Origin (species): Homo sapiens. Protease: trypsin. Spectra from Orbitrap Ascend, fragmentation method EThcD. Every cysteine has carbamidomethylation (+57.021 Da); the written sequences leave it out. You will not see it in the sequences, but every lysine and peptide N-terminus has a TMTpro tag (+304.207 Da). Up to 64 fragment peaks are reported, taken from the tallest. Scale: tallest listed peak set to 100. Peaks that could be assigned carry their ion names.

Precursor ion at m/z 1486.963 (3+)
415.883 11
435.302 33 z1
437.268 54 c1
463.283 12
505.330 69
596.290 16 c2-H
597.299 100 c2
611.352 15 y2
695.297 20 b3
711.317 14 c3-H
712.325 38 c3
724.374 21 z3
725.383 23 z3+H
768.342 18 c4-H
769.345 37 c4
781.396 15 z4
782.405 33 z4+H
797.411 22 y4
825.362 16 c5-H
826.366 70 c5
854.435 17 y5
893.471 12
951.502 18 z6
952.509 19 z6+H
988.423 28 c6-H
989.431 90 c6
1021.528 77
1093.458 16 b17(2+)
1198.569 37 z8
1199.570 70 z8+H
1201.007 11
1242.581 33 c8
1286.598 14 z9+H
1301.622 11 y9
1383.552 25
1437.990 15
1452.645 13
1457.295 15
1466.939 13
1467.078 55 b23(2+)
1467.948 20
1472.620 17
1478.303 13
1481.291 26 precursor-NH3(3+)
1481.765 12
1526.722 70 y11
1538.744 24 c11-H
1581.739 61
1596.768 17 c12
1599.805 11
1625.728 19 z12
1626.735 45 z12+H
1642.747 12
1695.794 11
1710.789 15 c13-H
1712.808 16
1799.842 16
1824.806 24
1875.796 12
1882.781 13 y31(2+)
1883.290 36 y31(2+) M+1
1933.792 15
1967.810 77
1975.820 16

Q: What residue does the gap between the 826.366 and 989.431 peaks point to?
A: The residue matching the gap of 163.065 is tyrosine (Y), residue mass 163.063.

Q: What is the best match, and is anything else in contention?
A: DCDGGYRPSPLGDSCEDVDECEDPQSSCLGGECK
Confidence: 99%
Alternative assignments: none in contention

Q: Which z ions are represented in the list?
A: z1, z3, z4, z6, z8 and z12.